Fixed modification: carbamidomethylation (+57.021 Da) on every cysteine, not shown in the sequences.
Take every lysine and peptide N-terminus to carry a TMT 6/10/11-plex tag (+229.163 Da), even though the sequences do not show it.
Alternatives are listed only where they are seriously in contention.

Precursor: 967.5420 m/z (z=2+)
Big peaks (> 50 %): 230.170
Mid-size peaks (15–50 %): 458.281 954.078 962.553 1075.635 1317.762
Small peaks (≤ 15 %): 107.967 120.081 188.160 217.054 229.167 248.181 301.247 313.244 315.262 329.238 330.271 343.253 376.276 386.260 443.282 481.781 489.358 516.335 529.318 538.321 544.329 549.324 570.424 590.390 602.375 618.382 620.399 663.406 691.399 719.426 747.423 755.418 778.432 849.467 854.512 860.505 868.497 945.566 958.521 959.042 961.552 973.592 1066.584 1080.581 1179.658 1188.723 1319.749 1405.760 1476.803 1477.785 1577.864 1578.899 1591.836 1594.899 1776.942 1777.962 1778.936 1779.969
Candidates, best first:
1) LDAPELPDFSMLK, probability 99%
Elemental formula: C83[13C]8H146N16[15N]2O25S
Theoretical neutral mass: 1933.0636 Da
Matched intensity: 43%
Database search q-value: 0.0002
From protein: Vacuolar protein sorting-associated protein 33B (Vps33b, Q63616)
Protein positions: 7-19
Residues the ladder does not order: P4-E5, P7-D8, F9-S10
Peak assignments:
376.276: y1
489.358: y2
620.399: y3
854.512: y5
1066.584: y7
1179.658: y8
1405.760: y10
1476.803: y11
1591.836: y12
343.253: b1
458.281: b2
529.318: b3
755.418: b5
868.497: b6
1080.581: b8
315.262: a1
958.521: prec-H2O^2+
959.042: prec-NH3^2+
120.081: imm. F
230.170: intact tag

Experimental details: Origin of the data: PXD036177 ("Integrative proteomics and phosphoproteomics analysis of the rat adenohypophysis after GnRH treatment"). The sample comes from Rattus norvegicus. Recorded for this sample: material: adenohypophysis; multiplexed conditions: negative control and GnRH (gonadorelin) treated. Digested with trypsin. Spectra were acquired by HCD fragmentation; the instrument was Q Exactive HF.